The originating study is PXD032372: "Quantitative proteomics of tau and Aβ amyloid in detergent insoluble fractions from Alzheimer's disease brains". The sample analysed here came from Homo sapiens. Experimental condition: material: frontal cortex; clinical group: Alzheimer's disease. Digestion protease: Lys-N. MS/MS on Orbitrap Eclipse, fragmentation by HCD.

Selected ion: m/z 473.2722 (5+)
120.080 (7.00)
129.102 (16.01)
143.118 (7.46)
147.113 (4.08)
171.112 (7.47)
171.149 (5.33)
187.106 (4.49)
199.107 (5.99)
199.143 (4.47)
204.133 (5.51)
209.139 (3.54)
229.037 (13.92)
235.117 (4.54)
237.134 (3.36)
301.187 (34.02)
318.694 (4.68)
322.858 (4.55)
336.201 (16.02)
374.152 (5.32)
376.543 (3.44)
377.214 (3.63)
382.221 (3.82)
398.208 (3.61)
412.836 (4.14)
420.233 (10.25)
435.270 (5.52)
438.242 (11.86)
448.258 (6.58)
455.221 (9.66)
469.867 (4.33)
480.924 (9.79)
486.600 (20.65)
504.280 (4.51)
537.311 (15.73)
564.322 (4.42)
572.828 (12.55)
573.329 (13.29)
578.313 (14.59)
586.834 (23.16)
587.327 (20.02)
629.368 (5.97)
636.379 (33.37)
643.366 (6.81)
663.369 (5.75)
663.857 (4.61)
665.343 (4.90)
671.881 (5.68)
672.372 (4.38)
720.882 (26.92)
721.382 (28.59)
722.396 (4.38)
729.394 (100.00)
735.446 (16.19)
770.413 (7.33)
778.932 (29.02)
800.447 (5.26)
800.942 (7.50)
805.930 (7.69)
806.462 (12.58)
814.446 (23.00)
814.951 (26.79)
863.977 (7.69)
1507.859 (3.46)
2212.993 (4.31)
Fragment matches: 729.394 [b(13)++], 301.187 [y(3)], 636.379 [y(6)], 778.932 [b(14)++], 721.382 [b(13)-NH3++ iso1], 720.882 [b(13)-NH3++], 814.951 [b(15)++ iso1], 586.834 [b(10)++], 814.446 [b(15)++], 486.600 [b(13)+++], 587.327 [y(12)-NH3++], 735.446 [y(7)], 336.201 [internal-VVH], 129.102 [y(1)-H2O], 537.311 [y(5)], 578.313 [b(10)-NH3++], 438.242 [y(4)], 420.233 [y(4)-H2O], 805.930 [b(15)-NH3++], 863.977 [b(16)++], 171.112 [internal-LG], 143.118 [internal-LG-CO], 770.413 [b(14)-NH3++], 643.366 [b(11)++], 448.258 [b(12)+++], 199.107 [internal-TP], 663.369 [b(12)-NH3++], 671.881 [b(12)++], 435.270 [internal-VVVH], 204.133 [y(2)], 171.149 [internal-VV-CO], 318.694 [y(6)++], 235.117 [internal-HP], 187.106 [y(2)-NH3], 199.143 [internal-VV], 469.867 [precursor-NH3^5], 147.113 [y(1)], 209.139 [internal-VH-CO], 237.134 [internal-VH]
Sequences that fit:
  KVRGVDRTPYLGDVAVVVHPGK, 0.99
Modified residues: none; Elemental formula: C106H176N32O29; Precursor mass error: -1.5 ppm; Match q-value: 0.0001; From protein: Dihydropyrimidinase-related protein 5 (DPYSL5, Q9BPU6); Taxon: Homo sapiens; Order not fixed by the main ion series: K1-Y10